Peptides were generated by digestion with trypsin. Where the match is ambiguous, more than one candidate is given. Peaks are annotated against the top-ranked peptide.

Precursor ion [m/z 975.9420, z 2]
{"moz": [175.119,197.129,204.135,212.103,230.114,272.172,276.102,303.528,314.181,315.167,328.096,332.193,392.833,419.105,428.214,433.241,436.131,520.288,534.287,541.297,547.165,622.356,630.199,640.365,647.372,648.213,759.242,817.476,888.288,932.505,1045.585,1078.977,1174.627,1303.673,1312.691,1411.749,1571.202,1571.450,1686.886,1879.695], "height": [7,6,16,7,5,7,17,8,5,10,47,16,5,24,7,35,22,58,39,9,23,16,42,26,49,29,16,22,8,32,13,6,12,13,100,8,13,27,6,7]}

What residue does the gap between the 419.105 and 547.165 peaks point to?
gap=128.060; residue=glutamine (Q); residue mass=128.059

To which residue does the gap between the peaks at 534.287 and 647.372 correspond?
Spacing 113.085 -> leucine or isoleucine (L/I), residue mass 113.084.

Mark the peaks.
  204.135 y_2 +GK
  332.193 y_3 +Q
  433.241 y_4 +T
  534.287 y_5 +T
  647.372 y_6 +L
  817.476 y_8 +GI
  932.505 y_9 +D
  1045.585 y_10 +I
  1174.627 y_11 +E
  1303.673 y_12 +E
  419.105 b_3 +[Gln->pyro-Glu]-QC[Carbamidomethyl]M[Oxidation]
  547.165 b_4 +Q
  648.213 b_5 +T
  314.181 y_3-H2O
  315.167 y_3-NH3
  630.199 b_5-H2O
  759.242 b_6-H2O
  888.288 b_7-H2O
  212.103 internal QT-H2O
  230.114 internal QT
  276.102 internal M[Oxidation]Q
  436.131 internal C[Carbamidomethyl]M[Oxidation]Q

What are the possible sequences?
1. [Gln->pyro-Glu]-QC[Carbamidomethyl]M[Oxidation]QTEEIDGILTTQGK, probability 0.99

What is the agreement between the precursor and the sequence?
Taking 975.9428 as the calculated m/z, the error equals -0.8 ppm.

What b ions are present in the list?
b3, b4 and b5.

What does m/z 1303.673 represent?
m/z 1303.673 is due to y_12, that is, the last 12 residues (EEIDGILTTQGK), charge 1+.

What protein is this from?
Heat shock protein 70 (Hsp70)-4, putative (C4QFX9), residues 416 to 432; number of other genes with the same peptide: 2.